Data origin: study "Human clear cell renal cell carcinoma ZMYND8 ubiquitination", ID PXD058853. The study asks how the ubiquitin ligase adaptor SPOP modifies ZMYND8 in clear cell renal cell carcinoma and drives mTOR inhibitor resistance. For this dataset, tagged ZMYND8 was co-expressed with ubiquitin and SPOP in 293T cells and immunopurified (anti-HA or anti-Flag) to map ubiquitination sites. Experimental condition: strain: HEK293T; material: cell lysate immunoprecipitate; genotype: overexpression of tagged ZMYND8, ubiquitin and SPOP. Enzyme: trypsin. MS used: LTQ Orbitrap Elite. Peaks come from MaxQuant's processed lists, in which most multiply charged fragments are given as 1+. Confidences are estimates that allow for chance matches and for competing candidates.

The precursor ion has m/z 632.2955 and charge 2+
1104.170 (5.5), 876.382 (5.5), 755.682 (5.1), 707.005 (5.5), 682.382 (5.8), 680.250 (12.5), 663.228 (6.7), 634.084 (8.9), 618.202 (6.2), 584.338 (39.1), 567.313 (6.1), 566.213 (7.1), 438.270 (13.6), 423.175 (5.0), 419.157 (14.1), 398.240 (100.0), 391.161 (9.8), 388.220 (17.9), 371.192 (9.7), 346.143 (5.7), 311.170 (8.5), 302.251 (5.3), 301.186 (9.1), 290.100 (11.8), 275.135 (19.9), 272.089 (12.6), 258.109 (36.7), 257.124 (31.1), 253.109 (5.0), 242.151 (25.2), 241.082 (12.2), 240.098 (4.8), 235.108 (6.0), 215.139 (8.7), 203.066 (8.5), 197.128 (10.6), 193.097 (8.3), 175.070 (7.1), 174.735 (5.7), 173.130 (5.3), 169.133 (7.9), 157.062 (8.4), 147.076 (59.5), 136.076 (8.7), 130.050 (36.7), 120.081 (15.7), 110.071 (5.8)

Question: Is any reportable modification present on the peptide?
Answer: No, there is none to report.

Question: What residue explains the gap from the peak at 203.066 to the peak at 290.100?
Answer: Spacing 87.034 -> serine (S), residue mass 87.032.

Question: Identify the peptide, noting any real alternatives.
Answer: SDSFENPVLQQ
Probability: 99%

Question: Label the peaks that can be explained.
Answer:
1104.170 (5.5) ?, 876.382 (5.5) b8, 755.682 (5.1) ?, 707.005 (5.5) ?, 682.382 (5.8) ?, 680.250 (12.5) b6, 663.228 (6.7) b6-NH3, 634.084 (8.9) ?, 618.202 (6.2) ?, 584.338 (39.1) y5, 567.313 (6.1) y5-NH3, 566.213 (7.1) b5, 438.270 (13.6) int. PVLQ, 423.175 (5.0) ?, 419.157 (14.1) b4-H2O, 398.240 (100.0) ?, 391.161 (9.8) int. FEN, 388.220 (17.9) y3, 371.192 (9.7) y3-NH3, 346.143 (5.7) ?, 311.170 (8.5) int. NPV, 302.251 (5.3) ?, 301.186 (9.1) ?, 290.100 (11.8) b3, 275.135 (19.9) y2, 272.089 (12.6) b3-H2O, 258.109 (36.7) y2-NH3, 257.124 (31.1) y2-H2O, 253.109 (5.0) ?, 242.151 (25.2) int. LQ, 241.082 (12.2) ?, 240.098 (4.8) ?, 235.108 (6.0) int. SF, 215.139 (8.7) ?, 203.066 (8.5) b2, 197.128 (10.6) int. PV, 193.097 (8.3) ?, 175.070 (7.1) a2, 174.735 (5.7) ?, 173.130 (5.3) ?, 169.133 (7.9) int. PV-CO, 157.062 (8.4) ?, 147.076 (59.5) y1, 136.076 (8.7) ?, 130.050 (36.7) y1-NH3, 120.081 (15.7) imm(F), 110.071 (5.8) ?

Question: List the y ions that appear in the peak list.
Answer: y1, y2, y3 and y5.